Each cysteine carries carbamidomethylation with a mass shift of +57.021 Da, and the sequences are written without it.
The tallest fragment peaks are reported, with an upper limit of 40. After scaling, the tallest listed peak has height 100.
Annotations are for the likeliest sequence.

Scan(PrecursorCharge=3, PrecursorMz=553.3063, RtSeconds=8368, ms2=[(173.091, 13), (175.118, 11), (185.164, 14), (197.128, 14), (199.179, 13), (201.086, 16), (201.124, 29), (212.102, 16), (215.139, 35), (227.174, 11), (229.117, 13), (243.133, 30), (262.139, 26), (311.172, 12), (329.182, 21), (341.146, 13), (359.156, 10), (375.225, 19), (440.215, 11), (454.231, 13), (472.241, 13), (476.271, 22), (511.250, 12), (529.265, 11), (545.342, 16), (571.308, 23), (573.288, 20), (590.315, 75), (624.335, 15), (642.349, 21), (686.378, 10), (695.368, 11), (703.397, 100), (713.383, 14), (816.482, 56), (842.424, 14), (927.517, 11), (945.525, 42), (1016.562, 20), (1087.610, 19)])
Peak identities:
y2 +DK	262.14
y3 +L	375.23
y4 +T	476.27
y5 +N	590.32
y6 +L	703.40
y7 +L	816.48
y8 +E	945.53
y9 +A	1016.56
b2 +LE	243.13
b5 +GTA	472.24
b6 +V	571.31
b7 +A	642.35
b8 +A	713.38
b9 +E	842.42
y5-NH3	573.29
y6-NH3	686.38
y8-H2O	927.52
b5-H2O	454.23
b7-H2O	624.34
b8-H2O	695.37
a2	215.14
int(TA)	173.09
int(LL-CO)	199.18
int(AE)	201.09
int(LD-CO)	201.12
int(LL)	227.17
int(LD)	229.12
int(LNT-H2O)	311.17
int(LNT)	329.18
int(EGTA)	359.16
Likeliest peptide: LEGTAVAAELLNTLDK - 99%
Modified residues: none
Elemental formula: C72H124N18O26
Monoisotopic mass: 1656.8934 Da
Error: +2.2 ppm
Explained intensity: 84%
Cleavages seen: 11 of 15
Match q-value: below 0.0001
Source protein: Flagellar motor switch protein FliG (fliG, O66891)
Organism: Aquifex aeolicus
Order taken from the database: L1-E2, G3-A5, D15-K16

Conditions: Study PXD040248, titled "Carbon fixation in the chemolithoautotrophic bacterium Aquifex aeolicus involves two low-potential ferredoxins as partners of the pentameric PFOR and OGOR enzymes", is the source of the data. Sample: Aquifex aeolicus. Sample conditions: strain: VF5; material: cells; medium: SME mineral medium with thiosulfate under H2/CO2; time: late exponential phase; extract: total protein extract (5% SDS), S-Trap digestion. Digested with trypsin. Instrument = Q Exactive; fragmentation = HCD.